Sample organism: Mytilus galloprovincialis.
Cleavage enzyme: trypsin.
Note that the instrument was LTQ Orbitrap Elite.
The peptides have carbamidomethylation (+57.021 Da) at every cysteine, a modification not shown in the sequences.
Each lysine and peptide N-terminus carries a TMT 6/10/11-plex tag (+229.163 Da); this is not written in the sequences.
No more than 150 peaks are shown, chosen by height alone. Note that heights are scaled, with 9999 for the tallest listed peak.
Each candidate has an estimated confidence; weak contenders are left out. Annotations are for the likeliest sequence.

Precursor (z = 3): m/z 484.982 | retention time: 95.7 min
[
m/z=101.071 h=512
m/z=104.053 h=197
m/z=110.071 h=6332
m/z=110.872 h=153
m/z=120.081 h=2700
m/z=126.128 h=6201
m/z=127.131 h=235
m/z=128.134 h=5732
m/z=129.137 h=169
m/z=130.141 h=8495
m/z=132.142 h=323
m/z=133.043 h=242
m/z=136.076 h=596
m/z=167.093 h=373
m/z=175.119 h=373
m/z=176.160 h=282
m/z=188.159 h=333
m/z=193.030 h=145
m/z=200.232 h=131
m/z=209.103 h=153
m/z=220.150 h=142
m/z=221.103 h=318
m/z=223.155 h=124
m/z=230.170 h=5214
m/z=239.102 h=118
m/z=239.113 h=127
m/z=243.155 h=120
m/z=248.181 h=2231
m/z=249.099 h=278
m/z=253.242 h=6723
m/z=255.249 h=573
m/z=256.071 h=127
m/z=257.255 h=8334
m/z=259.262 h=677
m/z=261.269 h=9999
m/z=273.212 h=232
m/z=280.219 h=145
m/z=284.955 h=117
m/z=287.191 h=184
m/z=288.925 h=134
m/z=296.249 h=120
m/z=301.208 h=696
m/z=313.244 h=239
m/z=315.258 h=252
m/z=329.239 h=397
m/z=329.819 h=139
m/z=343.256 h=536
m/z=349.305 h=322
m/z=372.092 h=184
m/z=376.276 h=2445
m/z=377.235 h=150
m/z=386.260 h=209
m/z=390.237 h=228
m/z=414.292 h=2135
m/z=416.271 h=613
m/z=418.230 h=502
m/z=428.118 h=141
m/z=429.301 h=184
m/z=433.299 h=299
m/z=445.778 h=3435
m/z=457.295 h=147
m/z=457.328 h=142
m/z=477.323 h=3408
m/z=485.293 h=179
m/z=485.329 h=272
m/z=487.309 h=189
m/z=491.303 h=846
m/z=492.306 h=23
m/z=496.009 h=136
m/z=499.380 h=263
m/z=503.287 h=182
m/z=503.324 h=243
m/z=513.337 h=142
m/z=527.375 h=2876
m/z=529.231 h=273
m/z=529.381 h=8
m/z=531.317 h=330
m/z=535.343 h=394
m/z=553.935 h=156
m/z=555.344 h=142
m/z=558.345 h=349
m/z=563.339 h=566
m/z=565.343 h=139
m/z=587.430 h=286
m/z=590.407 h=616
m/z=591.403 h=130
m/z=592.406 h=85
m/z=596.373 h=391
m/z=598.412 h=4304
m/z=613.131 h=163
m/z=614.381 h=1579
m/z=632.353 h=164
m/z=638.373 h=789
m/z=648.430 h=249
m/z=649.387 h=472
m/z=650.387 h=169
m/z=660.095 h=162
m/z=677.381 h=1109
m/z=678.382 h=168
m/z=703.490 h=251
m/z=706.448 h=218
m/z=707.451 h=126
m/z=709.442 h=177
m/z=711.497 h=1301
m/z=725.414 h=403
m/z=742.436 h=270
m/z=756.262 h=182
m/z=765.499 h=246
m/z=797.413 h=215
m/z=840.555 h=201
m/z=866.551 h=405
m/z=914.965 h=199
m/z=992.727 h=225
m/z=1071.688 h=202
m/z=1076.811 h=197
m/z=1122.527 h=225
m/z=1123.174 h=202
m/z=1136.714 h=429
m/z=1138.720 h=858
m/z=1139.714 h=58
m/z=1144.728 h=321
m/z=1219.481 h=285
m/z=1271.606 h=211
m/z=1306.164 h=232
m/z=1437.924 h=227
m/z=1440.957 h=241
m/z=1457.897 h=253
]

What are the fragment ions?
| m/z | ion |
|---|---|
| 376.28 | y1 +K |
| 477.32 | y2 +T |
| 614.38 | y3 +H |
| 742.44 | y4 +Q |
| 301.21 | b1 +A |
| 414.29 | b2 +L |
| 527.38 | b3 +L |
| 598.41 | b4 +A |
| 711.50 | b5 +L |
| 596.37 | y3-H2O |
| 725.41 | y4-NH3 |
| 273.21 | a1 |
| 499.38 | a3 |
| 101.07 | immonium Q |
| 110.07 | immonium H |
| 230.17 | intact tag |
| 126.13 | reporter |
| 127.13 | reporter |
| 128.13 | reporter |
| 129.14 | reporter |
| 130.14 | reporter |

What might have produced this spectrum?
ALLALQHTK
ID confidence: near certain

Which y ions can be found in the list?
y1, y2, y3 and y4.

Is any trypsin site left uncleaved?
Missed cleavages: none.